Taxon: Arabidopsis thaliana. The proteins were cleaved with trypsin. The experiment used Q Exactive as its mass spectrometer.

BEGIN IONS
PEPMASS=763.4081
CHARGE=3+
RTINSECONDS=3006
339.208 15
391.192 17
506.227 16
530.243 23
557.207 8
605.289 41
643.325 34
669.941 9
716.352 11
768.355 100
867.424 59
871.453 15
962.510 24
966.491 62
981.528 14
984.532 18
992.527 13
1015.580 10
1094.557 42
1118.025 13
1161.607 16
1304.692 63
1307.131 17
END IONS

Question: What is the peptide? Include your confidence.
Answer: EVLPWVM(+15.99)LPLQVVYVDESR (high, 99%)

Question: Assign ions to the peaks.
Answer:
391.192 y3
506.227 y4
530.243 internal-PWVM(+15.99)
605.289 y5
768.355 y6
867.424 y7
871.453 b7
966.491 y8
984.532 b8
1094.557 y9
1304.692 y11